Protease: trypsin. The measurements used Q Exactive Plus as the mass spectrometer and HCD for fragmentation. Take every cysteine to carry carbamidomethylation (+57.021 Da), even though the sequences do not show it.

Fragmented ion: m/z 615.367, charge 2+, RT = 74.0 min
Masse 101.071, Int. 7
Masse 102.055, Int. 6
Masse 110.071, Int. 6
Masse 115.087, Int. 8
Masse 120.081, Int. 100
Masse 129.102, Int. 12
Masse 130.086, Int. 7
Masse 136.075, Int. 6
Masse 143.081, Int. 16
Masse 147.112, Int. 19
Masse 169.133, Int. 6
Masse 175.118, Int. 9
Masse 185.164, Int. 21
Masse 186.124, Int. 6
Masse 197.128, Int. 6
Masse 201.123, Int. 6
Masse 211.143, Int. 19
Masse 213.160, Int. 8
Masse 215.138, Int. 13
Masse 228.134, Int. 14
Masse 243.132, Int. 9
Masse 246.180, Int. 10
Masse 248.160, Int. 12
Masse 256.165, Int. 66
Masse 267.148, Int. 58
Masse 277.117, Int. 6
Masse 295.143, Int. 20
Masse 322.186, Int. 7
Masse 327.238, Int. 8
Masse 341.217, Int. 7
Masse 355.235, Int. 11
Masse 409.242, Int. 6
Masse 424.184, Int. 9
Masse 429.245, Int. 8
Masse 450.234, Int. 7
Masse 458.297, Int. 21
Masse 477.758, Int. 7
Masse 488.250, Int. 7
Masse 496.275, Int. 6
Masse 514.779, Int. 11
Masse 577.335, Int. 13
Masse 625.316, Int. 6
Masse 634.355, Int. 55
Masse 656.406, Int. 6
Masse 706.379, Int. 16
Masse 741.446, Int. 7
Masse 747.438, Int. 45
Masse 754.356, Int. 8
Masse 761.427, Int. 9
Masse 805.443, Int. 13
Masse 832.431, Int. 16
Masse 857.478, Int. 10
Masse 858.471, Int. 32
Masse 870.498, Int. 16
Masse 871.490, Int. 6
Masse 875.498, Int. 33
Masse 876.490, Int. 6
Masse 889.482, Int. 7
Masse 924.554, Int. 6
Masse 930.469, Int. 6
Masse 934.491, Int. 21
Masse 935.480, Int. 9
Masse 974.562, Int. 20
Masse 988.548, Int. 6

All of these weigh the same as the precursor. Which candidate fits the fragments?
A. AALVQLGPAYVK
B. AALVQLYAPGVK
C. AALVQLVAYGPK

Candidate A. Ion types: b and y; matched: 11 for A, 9 for B and 8 for C.

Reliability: 0.99
Marked peaks: 147.112 y1; 246.180 y2; 409.242 y3; 577.335 y5; 634.355 y6; 747.438 y7; 875.498 y8; 974.562 y9; 143.081 b2; 256.165 b3; 355.235 b4; 129.102 y1-18; 130.086 y1-17; 858.471 y8-17; 115.087 a2; 327.238 a4; 341.217 internal-LVQ; 101.071 immonium Q; 136.075 immonium Y